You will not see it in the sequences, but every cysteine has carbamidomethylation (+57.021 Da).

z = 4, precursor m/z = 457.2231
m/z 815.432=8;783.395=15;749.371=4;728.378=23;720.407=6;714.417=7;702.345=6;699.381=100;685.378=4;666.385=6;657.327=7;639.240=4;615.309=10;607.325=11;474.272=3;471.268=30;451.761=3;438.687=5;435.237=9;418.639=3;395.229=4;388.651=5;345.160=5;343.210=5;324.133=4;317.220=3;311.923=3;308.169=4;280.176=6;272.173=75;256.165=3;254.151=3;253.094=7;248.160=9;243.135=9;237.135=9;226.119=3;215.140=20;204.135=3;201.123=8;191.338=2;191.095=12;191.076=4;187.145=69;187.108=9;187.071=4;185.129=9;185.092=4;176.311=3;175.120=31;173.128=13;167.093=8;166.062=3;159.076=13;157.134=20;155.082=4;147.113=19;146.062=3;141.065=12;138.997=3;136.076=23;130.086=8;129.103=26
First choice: GEVHDEAGEHVVTAFTK (prob. 90%)
Modified residues: none
Monoisotopic mass: 1824.8642 Da
Share of listed intensity explained: 13%
Cleavages seen: 7 of 16
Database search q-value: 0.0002
Neutral mass: 1824.863 Da
What each peak is: y1-H2O = 129.10 | y1-NH3 = 130.09 | y1 = 147.11 | a2 = 159.08 | b2 = 187.07 | y2 = 248.16 | y3 = 395.23 | y8^2+ = 451.76 | y6 = 666.39 | y13^2+ = 702.35

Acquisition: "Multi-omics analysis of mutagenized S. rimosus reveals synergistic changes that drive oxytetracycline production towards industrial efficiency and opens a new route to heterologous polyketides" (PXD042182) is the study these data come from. Sample origin: Streptomyces rimosus subsp. rimosus. Sample details: material: cells. The proteins were cleaved with trypsin. MS instrument: Q Exactive HF. Where isotope peaks gave a fragment's charge, it was converted to its singly charged m/z.